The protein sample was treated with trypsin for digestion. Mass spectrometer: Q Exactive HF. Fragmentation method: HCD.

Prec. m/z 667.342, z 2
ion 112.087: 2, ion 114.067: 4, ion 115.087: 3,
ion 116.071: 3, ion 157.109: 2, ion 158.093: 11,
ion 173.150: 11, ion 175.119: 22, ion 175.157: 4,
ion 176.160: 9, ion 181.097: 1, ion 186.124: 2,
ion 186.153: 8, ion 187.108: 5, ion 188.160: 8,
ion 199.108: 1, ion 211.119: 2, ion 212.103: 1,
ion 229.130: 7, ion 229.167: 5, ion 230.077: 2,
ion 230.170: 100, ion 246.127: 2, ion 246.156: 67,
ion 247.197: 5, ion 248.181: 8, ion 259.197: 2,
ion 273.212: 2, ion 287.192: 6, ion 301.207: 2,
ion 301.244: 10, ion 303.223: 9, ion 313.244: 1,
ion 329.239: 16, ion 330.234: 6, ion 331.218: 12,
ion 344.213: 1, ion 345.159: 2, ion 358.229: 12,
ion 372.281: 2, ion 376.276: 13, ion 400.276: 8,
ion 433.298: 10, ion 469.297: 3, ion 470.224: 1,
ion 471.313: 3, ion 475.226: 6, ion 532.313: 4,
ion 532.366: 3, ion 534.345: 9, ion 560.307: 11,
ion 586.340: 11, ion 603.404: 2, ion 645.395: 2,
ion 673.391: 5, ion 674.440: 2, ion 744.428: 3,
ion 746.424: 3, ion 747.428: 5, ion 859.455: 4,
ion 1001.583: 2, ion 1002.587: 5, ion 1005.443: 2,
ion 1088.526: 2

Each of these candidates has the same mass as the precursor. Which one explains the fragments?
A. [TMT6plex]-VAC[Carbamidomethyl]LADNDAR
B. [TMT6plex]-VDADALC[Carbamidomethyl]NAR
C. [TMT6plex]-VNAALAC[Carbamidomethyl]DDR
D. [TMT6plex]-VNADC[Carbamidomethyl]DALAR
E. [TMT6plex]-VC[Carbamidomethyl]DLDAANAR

A, i.e. [TMT6plex]-VAC[Carbamidomethyl]LADNDAR. Matches (b and y ions) = 11 for A, 5 for B, 3 for C, 5 for D and 5 for E.

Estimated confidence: firm, 99%
Peak identities:
  175.119 y1
  246.156 y2
  475.226 y4
  1005.443 y9
  329.239 b1
  400.276 b2
  560.307 b3
  673.391 b4
  744.428 b5
  859.455 b6
  1088.526 b8
  157.109 y1-H2O
  158.093 y1-NH3
  229.130 y2-NH3
  301.244 a1
  372.281 a2
  532.313 a3
  645.395 a4
  345.159 AC[Carbamidomethyl]L internal
  112.087 imm. R-NH3
  230.170 cleaved tag